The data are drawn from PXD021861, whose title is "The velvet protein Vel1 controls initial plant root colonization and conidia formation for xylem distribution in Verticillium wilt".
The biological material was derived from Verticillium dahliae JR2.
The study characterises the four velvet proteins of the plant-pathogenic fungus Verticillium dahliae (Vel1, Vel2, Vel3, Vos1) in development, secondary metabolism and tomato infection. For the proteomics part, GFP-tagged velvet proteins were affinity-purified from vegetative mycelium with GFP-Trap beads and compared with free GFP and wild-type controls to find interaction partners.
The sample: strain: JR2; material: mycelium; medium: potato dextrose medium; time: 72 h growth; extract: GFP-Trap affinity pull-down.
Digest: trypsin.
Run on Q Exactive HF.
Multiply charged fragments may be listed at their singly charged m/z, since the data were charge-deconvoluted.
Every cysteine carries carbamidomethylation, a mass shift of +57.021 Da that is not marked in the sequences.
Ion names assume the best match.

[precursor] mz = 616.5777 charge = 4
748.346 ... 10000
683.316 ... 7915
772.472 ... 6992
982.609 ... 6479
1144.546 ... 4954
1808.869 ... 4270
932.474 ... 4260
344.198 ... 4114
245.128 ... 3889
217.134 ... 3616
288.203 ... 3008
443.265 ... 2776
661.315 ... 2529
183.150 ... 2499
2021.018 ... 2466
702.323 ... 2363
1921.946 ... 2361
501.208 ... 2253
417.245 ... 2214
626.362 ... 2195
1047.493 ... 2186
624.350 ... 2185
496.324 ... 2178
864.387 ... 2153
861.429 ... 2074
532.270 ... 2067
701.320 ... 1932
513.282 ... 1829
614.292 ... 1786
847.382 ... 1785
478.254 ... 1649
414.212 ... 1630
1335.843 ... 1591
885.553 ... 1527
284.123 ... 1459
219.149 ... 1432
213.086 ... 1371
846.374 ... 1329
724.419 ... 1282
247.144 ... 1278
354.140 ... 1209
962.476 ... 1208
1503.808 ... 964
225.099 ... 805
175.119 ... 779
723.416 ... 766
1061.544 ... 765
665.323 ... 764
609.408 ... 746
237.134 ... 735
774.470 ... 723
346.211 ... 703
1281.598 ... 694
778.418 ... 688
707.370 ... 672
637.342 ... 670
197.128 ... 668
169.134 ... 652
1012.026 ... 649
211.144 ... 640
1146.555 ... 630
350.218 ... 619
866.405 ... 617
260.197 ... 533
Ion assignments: 175.119 [y1 +R], 288.203 [y2 +L], 417.245 [y3 +E], 532.270 [y4 +D], 661.315 [y5 +E], 748.346 [y6 +S], 861.429 [y7 +I], 932.474 [y8 +A], 1047.493 [y9 +D], 1144.546 [y10 +P], 1281.598 [y11 +H], 1808.869 [y16], 1921.946 [y17 +L], 2021.018 [y18 +V], 707.370 [y19 3+ +V], 197.128 [b2 +VP], 344.198 [b3 +F], 443.265 [b4 +V], 169.134 [a2], 284.123 [internal-PDA], 346.211 [internal-FVV]
Interpretation: VPFVVLGNKIDHPDAISEDELR (prob. 0.99)
Modifications: none
Molecular formula: C110H175N29O35
From protein: Small COPII coat GTPase SAR1 (BJF96_g3342, A0A2J8C9B0)
Residues: 122-143
Order not shown by the fragments: V1-P2, G7-D11